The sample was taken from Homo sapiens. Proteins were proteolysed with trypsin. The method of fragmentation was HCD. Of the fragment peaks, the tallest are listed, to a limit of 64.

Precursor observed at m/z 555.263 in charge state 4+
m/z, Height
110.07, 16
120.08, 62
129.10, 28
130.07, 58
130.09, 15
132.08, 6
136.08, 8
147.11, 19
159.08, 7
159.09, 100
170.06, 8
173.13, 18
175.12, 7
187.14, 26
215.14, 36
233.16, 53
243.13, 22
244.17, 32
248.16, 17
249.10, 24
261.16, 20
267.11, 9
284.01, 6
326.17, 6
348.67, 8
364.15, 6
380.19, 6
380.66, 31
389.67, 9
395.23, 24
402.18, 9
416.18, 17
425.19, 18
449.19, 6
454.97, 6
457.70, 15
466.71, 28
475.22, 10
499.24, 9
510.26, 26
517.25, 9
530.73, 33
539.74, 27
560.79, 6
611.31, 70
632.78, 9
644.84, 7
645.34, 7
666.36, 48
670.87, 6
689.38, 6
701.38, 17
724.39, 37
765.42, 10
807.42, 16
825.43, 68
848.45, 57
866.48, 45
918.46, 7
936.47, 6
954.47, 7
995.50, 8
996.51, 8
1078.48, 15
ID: EHIHM(ox)NATQWETLTDFTK
ID confidence: 99%
PTMs: oxidation on M5; Formula: C97H144N26O32S; Theoretical neutral mass: 2217.0161 Da; Explained intensity: 61%; Bond coverage: 14 of 17; From protein: DNA/RNA-binding protein KIN17 (KIN, O60870); Protein positions: 103-120; Organism: Homo sapiens
Ion assignments: 159.09 is immonium W; 611.31 is y5; 825.43 is y7; 120.08 is immonium F; 724.39 is y6; 215.14 is TL internal; 530.73 is b9-H2O++; 380.66 is b6-H2O++; 129.10 is y1-H2O; 466.71 is b8-H2O++; 539.74 is b9++; 187.14 is TL-CO internal; 510.26 is y4; 395.23 is y3; 249.10 is b2-H2O; 147.11 is y1; 425.19 is b7++; 248.16 is y2; 416.18 is b7-H2O++; 110.07 is immonium H; 807.42 is y7-H2O; 1078.48 is b9; 130.09 is y1-NH3; 267.11 is b2; 517.25 is b4; 632.78 is b10++; 389.67 is b6++; 499.24 is b4-H2O; 954.47 is y8; 936.47 is y8-H2O; 380.19 is b3; 364.15 is TDF internal